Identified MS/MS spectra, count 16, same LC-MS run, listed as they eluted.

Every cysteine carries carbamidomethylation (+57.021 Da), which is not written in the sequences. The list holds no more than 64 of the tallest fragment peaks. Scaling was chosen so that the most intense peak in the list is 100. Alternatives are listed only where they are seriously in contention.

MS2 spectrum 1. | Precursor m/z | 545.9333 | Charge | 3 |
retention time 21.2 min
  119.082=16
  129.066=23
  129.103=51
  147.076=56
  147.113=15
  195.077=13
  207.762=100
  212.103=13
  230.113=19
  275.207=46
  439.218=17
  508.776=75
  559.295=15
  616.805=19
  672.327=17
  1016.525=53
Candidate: SSTQDTPSSAQGVDKK
Assignment confidence: 0.90
Monoisotopic mass: 1634.7748 Da
Cleavages seen: 5 of 15
From protein: Catalase-peroxidase (katG, A0A9R0NXZ1)
Precursor neutral mass: 1634.778 Da
Peak annotations: 129.103 (y(1)-18), 147.076 (a(2)), 147.113 (y(1)), 212.103 (TQ-18 internal), 230.113 (TQ internal), 275.207 (y(2)), 508.776 (y(10)^2), 559.295 (y(11)^2), 616.805 (y(12)^2), 672.327 (y(13)-17^2), 1016.525 (y(10))

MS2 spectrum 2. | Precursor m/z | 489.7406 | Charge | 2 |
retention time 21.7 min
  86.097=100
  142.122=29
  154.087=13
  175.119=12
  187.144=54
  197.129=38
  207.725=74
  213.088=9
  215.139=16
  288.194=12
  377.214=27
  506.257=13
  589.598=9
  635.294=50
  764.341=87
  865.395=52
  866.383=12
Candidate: LTEEETTR
Assignment confidence: 0.99
Monoisotopic mass: 977.4666 Da
Cleavages seen: 6 of 7
From protein: ATP-dependent Clp protease ATP-binding subunit ClpC (RAM_44790, A0A9R0P745)
Precursor neutral mass: 977.467 Da
Peak annotations: 86.097 (L/I immonium), 175.119 (y(1)), 187.144 (a(2)), 197.129 (b(2)-18), 215.139 (b(2)), 377.214 (y(3)), 506.257 (y(4)), 635.294 (y(5)), 764.341 (y(6)), 865.395 (y(7))

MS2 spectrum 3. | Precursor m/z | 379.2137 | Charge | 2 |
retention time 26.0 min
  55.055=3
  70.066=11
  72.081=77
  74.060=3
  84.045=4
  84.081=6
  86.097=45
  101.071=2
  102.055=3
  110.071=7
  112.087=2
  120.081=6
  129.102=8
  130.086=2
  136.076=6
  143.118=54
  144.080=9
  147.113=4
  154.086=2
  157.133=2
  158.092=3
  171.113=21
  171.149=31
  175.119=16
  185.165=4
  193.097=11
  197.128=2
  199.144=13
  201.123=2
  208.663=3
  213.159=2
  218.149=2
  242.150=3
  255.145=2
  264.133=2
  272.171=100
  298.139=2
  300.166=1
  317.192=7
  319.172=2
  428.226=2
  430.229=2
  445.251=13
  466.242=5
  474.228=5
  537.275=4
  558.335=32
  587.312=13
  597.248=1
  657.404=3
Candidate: AVLSDPR
Assignment confidence: 0.85
Close rivals: something unlisted - 0.15
Monoisotopic mass: 756.4130 Da
Cleavages seen: 4 of 6
From protein: Cytochrome P450 (RAM_03335, A0A9R0U625)
Precursor neutral mass: 756.413 Da
Peak annotations: 70.066 (P immonium), 72.081 (V immonium), 86.097 (L/I immonium), 112.087 (R-17 immonium), 143.118 (a(2)), 158.092 (y(1)-17), 171.113 (b(2)), 175.119 (y(1)), 185.165 (VL-28 internal), 201.123 (LS internal), 213.159 (VL internal), 255.145 (y(2)-17), 272.171 (y(2)), 474.228 (y(4)), 587.312 (y(5))
Probable second peptide in the scan: VVLQAAR, charge 2, m/z 378.74; its peaks: 199.144 (b(2)), 317.192 (y(3)), 445.251 (y(4)), 558.335 (y(5)), 657.404 (y(6))

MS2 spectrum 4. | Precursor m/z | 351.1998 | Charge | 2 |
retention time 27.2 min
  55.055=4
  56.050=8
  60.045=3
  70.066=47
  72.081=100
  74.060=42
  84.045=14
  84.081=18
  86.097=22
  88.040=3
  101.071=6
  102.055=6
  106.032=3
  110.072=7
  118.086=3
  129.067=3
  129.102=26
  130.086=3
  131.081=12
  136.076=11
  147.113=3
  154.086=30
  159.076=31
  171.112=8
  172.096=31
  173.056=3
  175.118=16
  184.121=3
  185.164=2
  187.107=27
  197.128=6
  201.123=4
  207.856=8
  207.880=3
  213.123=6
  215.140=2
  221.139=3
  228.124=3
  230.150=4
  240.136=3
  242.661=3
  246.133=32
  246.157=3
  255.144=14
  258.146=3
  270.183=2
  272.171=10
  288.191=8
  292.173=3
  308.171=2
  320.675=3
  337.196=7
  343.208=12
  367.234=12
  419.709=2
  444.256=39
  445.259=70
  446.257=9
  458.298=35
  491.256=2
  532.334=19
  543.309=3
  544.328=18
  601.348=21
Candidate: TGVTAPR
Assignment confidence: 0.99
Monoisotopic mass: 700.3868 Da
Cleavages seen: 5 of 6
From protein: Secreted protein (RAM_13790, A0A9R0U830)
Precursor neutral mass: 700.385 Da
Peak annotations: 70.066 (P immonium), 72.081 (V immonium), 74.060 (a(1)), 131.081 (a(2)), 159.076 (b(2)), 175.118 (y(1)), 230.150 (a(3)), 240.136 (b(3)-18), 255.144 (y(2)-17), 258.146 (b(3)), 272.171 (y(2)), 343.208 (y(3)), 444.256 (y(4))

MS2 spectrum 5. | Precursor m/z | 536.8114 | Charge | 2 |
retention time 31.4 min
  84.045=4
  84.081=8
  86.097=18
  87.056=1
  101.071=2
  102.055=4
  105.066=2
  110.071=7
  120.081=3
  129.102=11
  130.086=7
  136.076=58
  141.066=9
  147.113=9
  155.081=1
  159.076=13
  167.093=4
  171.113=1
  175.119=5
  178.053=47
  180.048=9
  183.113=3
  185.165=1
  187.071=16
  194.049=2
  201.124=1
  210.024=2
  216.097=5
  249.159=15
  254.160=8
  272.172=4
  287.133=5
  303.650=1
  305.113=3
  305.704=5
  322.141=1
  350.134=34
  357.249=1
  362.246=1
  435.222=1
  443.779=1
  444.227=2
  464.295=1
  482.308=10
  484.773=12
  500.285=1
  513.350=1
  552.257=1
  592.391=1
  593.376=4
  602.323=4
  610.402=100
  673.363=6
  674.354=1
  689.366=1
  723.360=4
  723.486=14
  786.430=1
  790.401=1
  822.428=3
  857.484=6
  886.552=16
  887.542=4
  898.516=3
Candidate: GEYIPRPIK
Assignment confidence: 0.99
Monoisotopic mass: 1071.6077 Da
Cleavages seen: 6 of 8
From protein: DNA-directed RNA polymerase subunit beta' (rpoC, A0A9R0U633)
Precursor neutral mass: 1071.608 Da
Peak annotations: 84.045 (E-18 immonium), 84.081 (K-17 immonium), 86.097 (L/I immonium), 102.055 (E immonium), 129.102 (y(1)-18), 130.086 (y(1)-17), 136.076 (Y immonium), 147.113 (y(1)), 159.076 (a(2)), 187.071 (b(2)), 254.160 (PR internal), 305.704 (y(5)^2), 322.141 (a(3)), 350.134 (b(3)), 357.249 (y(3)), 362.246 (y(6)^2), 443.779 (y(7)^2), 464.295 (IPRP internal), 513.350 (y(4)), 593.376 (y(5)-17), 610.402 (y(5)), 723.486 (y(6)), 886.552 (y(7))

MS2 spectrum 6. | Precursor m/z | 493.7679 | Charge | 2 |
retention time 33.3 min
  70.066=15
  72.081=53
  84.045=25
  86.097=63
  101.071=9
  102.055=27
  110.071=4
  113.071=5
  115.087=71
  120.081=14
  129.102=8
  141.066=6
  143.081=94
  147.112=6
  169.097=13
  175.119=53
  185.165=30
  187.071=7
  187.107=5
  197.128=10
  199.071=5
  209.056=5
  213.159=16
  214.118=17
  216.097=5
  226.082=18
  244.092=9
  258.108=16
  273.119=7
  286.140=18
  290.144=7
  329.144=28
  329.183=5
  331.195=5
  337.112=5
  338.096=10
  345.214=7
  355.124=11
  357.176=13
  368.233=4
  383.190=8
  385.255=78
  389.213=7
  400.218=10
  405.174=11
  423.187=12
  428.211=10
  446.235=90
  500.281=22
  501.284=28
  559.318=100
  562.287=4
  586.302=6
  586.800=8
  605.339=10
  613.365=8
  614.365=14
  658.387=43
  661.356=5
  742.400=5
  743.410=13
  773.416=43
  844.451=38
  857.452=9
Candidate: AAADVLGVDR
Assignment confidence: 0.99
Monoisotopic mass: 985.5193 Da
Cleavages seen: 8 of 9
From protein: LmbE family protein (RAM_03225, A0A9R0NR70)
Precursor neutral mass: 985.521 Da
Peak annotations: 72.081 (V immonium), 86.097 (L/I immonium), 115.087 (a(2)), 143.081 (b(2)), 175.119 (y(1)), 185.165 (VL-28 internal), 187.071 (AD internal), 213.159 (VL internal), 214.118 (b(3)), 258.108 (AAD internal), 273.119 (y(2)-17), 286.140 (ADV internal), 290.144 (y(2)), 329.144 (b(4)), 357.176 (AADV internal), 389.213 (y(3)), 400.218 (a(5)), 428.211 (b(5)), 446.235 (y(4)), 559.318 (y(5)), 658.387 (y(6)), 773.416 (y(7)), 844.451 (y(8))

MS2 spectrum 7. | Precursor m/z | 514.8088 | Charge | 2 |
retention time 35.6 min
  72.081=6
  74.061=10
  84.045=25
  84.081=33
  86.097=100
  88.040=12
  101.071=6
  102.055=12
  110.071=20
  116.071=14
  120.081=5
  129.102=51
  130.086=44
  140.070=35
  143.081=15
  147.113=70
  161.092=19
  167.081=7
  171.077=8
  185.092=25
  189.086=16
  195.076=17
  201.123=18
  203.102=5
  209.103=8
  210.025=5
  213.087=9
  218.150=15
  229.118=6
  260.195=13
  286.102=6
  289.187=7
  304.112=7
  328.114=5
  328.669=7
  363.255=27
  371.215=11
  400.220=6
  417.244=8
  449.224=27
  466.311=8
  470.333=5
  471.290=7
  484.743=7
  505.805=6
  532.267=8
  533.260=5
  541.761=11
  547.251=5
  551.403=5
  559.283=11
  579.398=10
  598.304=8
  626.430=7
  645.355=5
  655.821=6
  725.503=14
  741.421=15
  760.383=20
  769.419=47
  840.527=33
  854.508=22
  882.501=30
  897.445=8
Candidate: STDVRPIIK
Assignment confidence: 0.99
Monoisotopic mass: 1027.6026 Da
Cleavages seen: 8 of 8
From protein: Large ribosomal subunit protein bL33 (rpmG, A0A9R0NZJ4)
Precursor neutral mass: 1027.603 Da
Peak annotations: 72.081 (V immonium), 74.061 (T immonium), 84.081 (K-17 immonium), 86.097 (L/I immonium), 88.040 (D immonium), 129.102 (y(1)-18), 130.086 (y(1)-17), 147.113 (y(1)), 161.092 (a(2)), 171.077 (b(2)-18), 189.086 (b(2)), 260.195 (y(2)), 286.102 (b(3)-18), 304.112 (b(3)), 328.669 (b(6)^2), 363.255 (y(6)^2), 466.311 (VRPI internal), 470.333 (y(4)), 471.290 (y(8)^2), 505.805 (parent-18^2), 559.283 (b(5)), 626.430 (y(5)), 725.503 (y(6)), 741.421 (a(7)), 769.419 (b(7)), 840.527 (y(7)), 854.508 (a(8)), 882.501 (b(8))
Probable second peptide in the scan: ETDLNAHDIDQAAK, charge 3, m/z 514.25; its peaks: 218.150 (y(2)), 289.187 (y(3)), 417.244 (y(4)), 532.267 (y(5)), 645.355 (y(6)), 760.383 (y(7)), 897.445 (y(8))

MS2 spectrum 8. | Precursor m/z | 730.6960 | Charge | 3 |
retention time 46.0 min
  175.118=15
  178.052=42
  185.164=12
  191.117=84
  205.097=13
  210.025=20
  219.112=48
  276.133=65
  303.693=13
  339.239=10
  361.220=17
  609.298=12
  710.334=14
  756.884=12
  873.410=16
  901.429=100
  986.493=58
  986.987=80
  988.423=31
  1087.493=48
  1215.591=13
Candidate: AFGISSDSPIKVDYTAAYER
Assignment confidence: 0.99
Monoisotopic mass: 2189.0641 Da
Cleavages seen: 11 of 19
From protein: Dihydrolipoyl dehydrogenase (RAM_35575, A0A9R0P3G0)
Precursor neutral mass: 2189.066 Da
Peak annotations: 175.118 (y(1)), 191.117 (a(2)), 205.097 (FG internal), 219.112 (b(2)), 276.133 (b(3)), 339.239 (PIK internal), 609.298 (y(5)), 710.334 (y(6)), 756.884 (y(13)^2), 873.410 (y(7)), 901.429 (y(16)^2), 986.493 (y(18)^2), 986.987 (y(18)^2 isotope), 988.423 (y(8)), 1087.493 (y(9)), 1215.591 (y(10))

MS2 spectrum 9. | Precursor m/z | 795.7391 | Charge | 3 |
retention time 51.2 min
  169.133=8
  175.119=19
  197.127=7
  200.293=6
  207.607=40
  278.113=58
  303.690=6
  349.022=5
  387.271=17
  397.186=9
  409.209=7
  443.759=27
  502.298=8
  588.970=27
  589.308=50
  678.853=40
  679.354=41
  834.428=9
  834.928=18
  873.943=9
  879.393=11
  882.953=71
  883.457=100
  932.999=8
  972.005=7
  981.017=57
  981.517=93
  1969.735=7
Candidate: GGYFPVPPVDHFADLRDDIVR
Assignment confidence: 0.90
Monoisotopic mass: 2384.1913 Da
Cleavages seen: 9 of 20
From protein: Glutamine synthetase (RAM_06235, A0A9R0NSC7)
Precursor neutral mass: 2384.195 Da
Peak annotations: 169.133 (PV-28 internal), 175.119 (y(1)), 197.127 (PV internal), 278.113 (b(3)), 387.271 (y(3)), 409.209 (PPVD internal), 443.759 (y(7)^2), 502.298 (y(4)), 678.853 (y(11)^2), 679.354 (y(11)^2 isotope), 834.428 (y(14)^2), 873.943 (y(15)-18^2), 882.953 (y(15)^2), 883.457 (y(15)^2 isotope), 972.005 (y(17)-18^2), 981.017 (y(17)^2), 981.517 (y(17)^2 isotope)

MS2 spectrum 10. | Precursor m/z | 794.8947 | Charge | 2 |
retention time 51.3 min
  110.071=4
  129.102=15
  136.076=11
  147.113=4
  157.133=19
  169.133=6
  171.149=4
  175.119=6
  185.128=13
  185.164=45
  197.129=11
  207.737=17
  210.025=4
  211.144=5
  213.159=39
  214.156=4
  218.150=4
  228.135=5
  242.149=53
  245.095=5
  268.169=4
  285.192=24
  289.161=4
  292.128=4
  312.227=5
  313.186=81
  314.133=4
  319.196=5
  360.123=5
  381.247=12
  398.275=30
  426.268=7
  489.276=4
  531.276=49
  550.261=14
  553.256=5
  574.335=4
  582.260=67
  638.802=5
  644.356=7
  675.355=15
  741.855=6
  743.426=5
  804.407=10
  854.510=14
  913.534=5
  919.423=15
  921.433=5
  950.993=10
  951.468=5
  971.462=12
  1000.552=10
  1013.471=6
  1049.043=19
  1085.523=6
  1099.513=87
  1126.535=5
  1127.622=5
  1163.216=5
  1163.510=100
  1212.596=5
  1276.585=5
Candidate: ALGALPM(ox)DEWTVNR
Assignment confidence: 0.99
Monoisotopic mass: 1587.7715 Da
Cleavages seen: 9 of 13
From protein: Acetyltransferase (RAM_40950, A0A9R0P5N3)
Precursor neutral mass: 1587.775 Da
Peak annotations: 157.133 (a(2)), 175.119 (y(1)), 185.128 (b(2)), 211.144 (LP internal), 214.156 (a(3)), 242.149 (b(3)), 245.095 (PM(ox) internal), 285.192 (a(4)), 289.161 (y(2)), 313.186 (b(4)), 360.123 (PM(ox)D internal), 398.275 (a(5)), 426.268 (b(5)), 489.276 (y(4)), 550.261 (y(9)-64^2), 582.260 (y(9)^2), 638.802 (y(10)^2), 675.355 (y(5)), 919.423 (y(7)), 1099.513 (y(9)-64), 1163.510 (y(9)), 1212.596 (y(10)-64), 1276.585 (y(10))

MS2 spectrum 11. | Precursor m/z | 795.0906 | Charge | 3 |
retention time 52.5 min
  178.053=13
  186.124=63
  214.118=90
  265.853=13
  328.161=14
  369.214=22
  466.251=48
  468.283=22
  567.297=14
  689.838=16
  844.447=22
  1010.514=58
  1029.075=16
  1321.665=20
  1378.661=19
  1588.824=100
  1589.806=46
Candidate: NVNPTGIVPLGPDVSGWLTPHGR
Assignment confidence: 0.90
Monoisotopic mass: 2382.2444 Da
Cleavages seen: 9 of 22
From protein: Glutathione S-transferase (RAM_22090, A0A9R0U9Q5)
Precursor neutral mass: 2382.250 Da
Peak annotations: 186.124 (a(2)), 214.118 (b(2)), 328.161 (b(3)), 369.214 (PTGI internal), 466.251 (y(4)), 468.283 (PTGIV internal), 567.297 (y(5)), 689.838 (y(13)^2), 844.447 (y(16)^2), 1010.514 (y(9)), 1321.665 (y(12)), 1588.824 (y(15))

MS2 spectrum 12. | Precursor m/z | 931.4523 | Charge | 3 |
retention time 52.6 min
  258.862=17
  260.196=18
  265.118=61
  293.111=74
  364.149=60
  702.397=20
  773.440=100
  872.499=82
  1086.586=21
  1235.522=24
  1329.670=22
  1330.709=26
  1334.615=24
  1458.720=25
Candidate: YEAYGWHTQVVEGGEDVVAIEEAIK
Assignment confidence: 0.90
Monoisotopic mass: 2791.3341 Da
Cleavages seen: 10 of 24
From protein: Transketolase (RAM_14275, A0A9R0NVE1)
Precursor neutral mass: 2791.335 Da
Peak annotations: 260.196 (y(2)), 265.118 (a(2)), 293.111 (b(2)), 364.149 (b(3)), 702.397 (y(6)), 773.440 (y(7)), 872.499 (y(8)), 1086.586 (y(10)), 1235.522 (b(10)), 1329.670 (y(13)), 1334.615 (b(11)), 1458.720 (y(14))

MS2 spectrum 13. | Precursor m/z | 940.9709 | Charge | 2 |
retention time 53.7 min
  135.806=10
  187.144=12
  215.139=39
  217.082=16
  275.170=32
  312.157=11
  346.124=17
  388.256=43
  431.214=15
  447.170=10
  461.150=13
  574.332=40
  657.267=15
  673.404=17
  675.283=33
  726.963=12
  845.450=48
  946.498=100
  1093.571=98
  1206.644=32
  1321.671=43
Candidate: LTDTEDLFTGDVWLGAK
Assignment confidence: 0.99
Monoisotopic mass: 1879.9204 Da
Cleavages seen: 11 of 16
From protein: Serine protease (RAM_00670, A0A9R0NQ85)
Precursor neutral mass: 1879.927 Da
Peak annotations: 187.144 (a(2)), 215.139 (b(2)), 217.082 (TD internal), 275.170 (y(3)), 312.157 (b(3)-18), 346.124 (DTE internal), 388.256 (y(4)), 431.214 (b(4)), 447.170 (TDTE internal), 461.150 (DTED internal), 574.332 (y(5)), 657.267 (b(6)-18), 673.404 (y(6)), 675.283 (b(6)), 845.450 (y(8)), 946.498 (y(9)), 1093.571 (y(10)), 1206.644 (y(11)), 1321.671 (y(12))

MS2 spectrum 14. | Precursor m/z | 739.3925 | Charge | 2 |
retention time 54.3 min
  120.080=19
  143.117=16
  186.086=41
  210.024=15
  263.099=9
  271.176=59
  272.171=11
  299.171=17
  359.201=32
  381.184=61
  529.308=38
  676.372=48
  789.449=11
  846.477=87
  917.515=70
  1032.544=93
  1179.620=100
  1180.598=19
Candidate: GAGLFDAGLFGISPR
Assignment confidence: 0.99
Monoisotopic mass: 1476.7725 Da
Cleavages seen: 10 of 14
From protein: 6-deoxyerythronolide-B synthase (RAM_03175, A0A9R0NRA2)
Precursor neutral mass: 1476.770 Da
Peak annotations: 120.080 (F immonium), 186.086 (b(3)), 263.099 (FD internal), 271.176 (a(4)), 272.171 (y(2)), 299.171 (b(4)), 359.201 (y(3)), 529.308 (y(5)), 676.372 (y(6)), 789.449 (y(7)), 846.477 (y(8)), 917.515 (y(9)), 1032.544 (y(10)), 1179.620 (y(11))

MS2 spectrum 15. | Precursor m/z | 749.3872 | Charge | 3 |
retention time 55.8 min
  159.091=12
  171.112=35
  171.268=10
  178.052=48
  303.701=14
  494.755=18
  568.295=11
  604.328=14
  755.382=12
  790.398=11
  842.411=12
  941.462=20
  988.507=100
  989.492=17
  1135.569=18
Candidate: VALVEDQWVAFPTWSQLEK
Assignment confidence: 0.90
Monoisotopic mass: 2245.1419 Da
Cleavages seen: 7 of 18
From protein: Polyribonucleotide nucleotidyltransferase (pnp, A0A9R0UBP2)
Precursor neutral mass: 2245.140 Da
Peak annotations: 159.091 (W immonium), 171.112 (b(2)), 494.755 (y(8)^2), 568.295 (y(9)^2), 604.328 (y(5)), 755.382 (b(7)), 790.398 (y(6)), 941.462 (b(8)), 988.507 (y(8)), 1135.569 (y(9))

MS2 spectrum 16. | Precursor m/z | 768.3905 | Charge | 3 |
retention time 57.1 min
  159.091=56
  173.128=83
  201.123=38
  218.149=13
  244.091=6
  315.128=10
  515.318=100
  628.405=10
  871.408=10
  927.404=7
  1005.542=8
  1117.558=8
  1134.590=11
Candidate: SIADAVDQAWLENDFIPTVAK
Assignment confidence: 0.90
Monoisotopic mass: 2302.1481 Da
Cleavages seen: 5 of 20
From protein: Malate dehydrogenase (mdh, A0A9R0NYX6)
Precursor neutral mass: 2302.150 Da
Peak annotations: 159.091 (W immonium), 173.128 (a(2)), 201.123 (b(2)), 218.149 (y(2)), 244.091 (DQ internal), 315.128 (DQA internal), 515.318 (y(5)), 628.405 (y(6)), 871.408 (b(9))

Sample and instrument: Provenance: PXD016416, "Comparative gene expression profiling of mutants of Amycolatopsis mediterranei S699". The sample was taken from Amycolatopsis mediterranei S699. Recorded for this sample: material: cells. Enzyme used for proteolysis: trypsin. Measurements were performed with Q Exactive as the instrument.